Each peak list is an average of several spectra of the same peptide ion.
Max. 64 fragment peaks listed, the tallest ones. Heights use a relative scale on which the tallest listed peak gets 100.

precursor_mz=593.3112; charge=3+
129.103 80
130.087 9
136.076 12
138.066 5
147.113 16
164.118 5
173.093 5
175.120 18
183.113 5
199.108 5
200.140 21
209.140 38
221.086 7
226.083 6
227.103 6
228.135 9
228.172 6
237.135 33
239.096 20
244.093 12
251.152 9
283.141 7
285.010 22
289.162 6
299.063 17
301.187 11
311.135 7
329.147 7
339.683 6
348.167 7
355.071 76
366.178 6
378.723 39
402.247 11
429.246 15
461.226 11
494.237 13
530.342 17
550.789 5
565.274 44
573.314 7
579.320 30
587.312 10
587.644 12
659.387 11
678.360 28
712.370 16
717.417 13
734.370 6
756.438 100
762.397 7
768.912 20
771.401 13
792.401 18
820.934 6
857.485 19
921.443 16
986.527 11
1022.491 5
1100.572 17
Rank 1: HVEQALNETPEKLNR
Assignment confidence: 0.99
Other candidates: none found
PTMs: none
Formula: C75H124N24O26
Monoisotopic mass: 1776.9119 Da
Bond coverage: 14 of 14
Order taken from the database: none
Fragment ions: y6 = 756.44; b5 = 565.27; y6 2+ = 378.72; a2 = 209.14; b2 = 237.14; b6 = 678.36; internal LN-CO = 200.14; y7 = 857.49; b7 = 792.40; y1 = 175.12; y4 = 530.34; y9 = 1100.57; b8 = 921.44; y7 2+ = 429.25; y13 2+ = 771.40; b4 = 494.24; internal NE = 244.09; precursor-H2O 3+ isotope = 587.64; b8 2+ = 461.23; y8 = 986.53; y5 = 659.39; y3 = 402.25; precursor-H2O 3+ = 587.31; internal LN = 228.14; b5 2+ = 283.14; b3-H2O = 348.17; internal EQA-H2O = 311.14; internal EQA = 329.15; y13-H2O 2+ = 762.40; b3 = 366.18; internal PE = 227.10; y2 = 289.16; b6 2+ = 339.68; y14 2+ = 820.93; internal NE-H2O = 226.08; b9 = 1022.49; y9 2+ = 550.79; internal TP = 199.11

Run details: Sample: Escherichia coli. Tandem mass spectra were obtained by HCD.